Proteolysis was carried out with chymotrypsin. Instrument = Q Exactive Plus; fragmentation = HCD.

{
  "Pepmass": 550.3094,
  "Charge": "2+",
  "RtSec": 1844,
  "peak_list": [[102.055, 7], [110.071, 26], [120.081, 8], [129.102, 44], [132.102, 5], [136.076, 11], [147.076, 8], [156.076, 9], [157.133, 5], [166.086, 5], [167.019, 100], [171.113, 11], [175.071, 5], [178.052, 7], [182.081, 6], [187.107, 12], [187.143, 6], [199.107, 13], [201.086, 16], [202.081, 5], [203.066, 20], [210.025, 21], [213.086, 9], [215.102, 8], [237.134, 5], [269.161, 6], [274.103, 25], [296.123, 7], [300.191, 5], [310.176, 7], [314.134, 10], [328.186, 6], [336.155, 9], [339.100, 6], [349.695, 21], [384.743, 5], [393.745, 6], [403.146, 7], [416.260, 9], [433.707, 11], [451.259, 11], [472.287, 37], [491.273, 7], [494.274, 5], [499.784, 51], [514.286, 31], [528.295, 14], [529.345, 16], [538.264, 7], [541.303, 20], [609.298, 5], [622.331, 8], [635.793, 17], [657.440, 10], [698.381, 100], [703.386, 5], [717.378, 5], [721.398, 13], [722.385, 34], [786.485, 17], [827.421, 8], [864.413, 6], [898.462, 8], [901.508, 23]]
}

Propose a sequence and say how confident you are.
TPDEKLRLQ - 0.99

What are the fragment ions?
102.055 = immonium E, 147.076 = y_1, 171.113 = a_2, 199.107 = b_2, 296.123 = b_3-18, 314.134 = b_3, 384.743 = y_6-18^2+, 393.745 = y_6^2+, 416.260 = y_3, 451.259 = y_7^2+, 491.273 = y_8-17^2+, 499.784 = y_8^2+, 529.345 = y_4, 541.303 = p-18^2+, 657.440 = y_5, 786.485 = y_6, 901.508 = y_7

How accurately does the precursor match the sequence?
theoretical_mz=550.3089; error=+0.8 ppm.

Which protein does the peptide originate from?
NADH dehydrogenase [ubiquinone] 1 beta subcomplex subunit 6 (NDUFB6, O95139), residues 5 to 13.

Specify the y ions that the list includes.
y1, y3, y4, y5, y6, y7 and y8.